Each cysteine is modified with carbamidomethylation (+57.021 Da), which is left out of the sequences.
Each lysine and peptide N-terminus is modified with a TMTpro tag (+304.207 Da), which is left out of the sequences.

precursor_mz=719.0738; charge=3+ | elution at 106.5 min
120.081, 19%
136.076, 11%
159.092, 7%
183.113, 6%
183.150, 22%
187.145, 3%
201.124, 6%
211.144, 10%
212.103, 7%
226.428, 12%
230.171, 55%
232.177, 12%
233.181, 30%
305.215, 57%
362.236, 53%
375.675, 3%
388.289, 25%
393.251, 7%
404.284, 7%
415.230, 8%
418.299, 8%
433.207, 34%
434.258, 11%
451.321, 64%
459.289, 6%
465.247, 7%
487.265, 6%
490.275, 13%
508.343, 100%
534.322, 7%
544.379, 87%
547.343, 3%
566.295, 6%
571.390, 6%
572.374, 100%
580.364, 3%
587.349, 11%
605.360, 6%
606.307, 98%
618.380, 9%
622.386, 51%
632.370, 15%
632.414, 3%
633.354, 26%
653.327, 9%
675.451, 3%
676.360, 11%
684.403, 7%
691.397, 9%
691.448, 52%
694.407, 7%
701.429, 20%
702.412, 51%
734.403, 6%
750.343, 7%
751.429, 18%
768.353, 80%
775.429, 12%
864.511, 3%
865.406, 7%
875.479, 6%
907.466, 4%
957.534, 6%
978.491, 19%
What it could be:
* CTSDPIVTLLGNEK, probability 0.99
Monoisotopic mass: 2154.1852 Da
Mass error: +6.7 ppm
Explained intensity: 21%
From protein: Synaptopodin-2 (Synpo2, D4A702)
Residues: 204-217
Stretches of unproven order: V7-L9
Assignments: y1 +K = 451.32, y2 +E = 580.36, y3 +N = 694.41, y4 +G = 751.43, y5 +L = 864.51, b1 +C = 465.25, b2 +T = 566.30, b3 +S = 653.33, b4 +D = 768.35, b5 +P = 865.41, b6 +I = 978.49, y4-NH3 = 734.40, b4-H2O = 750.34, whole tag = 305.22

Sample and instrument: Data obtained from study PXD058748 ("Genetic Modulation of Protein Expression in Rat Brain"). The sample was sourced from Rattus norvegicus. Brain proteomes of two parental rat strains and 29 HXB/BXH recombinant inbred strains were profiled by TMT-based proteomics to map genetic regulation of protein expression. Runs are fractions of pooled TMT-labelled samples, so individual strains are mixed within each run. Recorded for this sample: material: whole brain. Enzyme: trypsin. The instrument in this experiment was Orbitrap Fusion; ions were fragmented by HCD.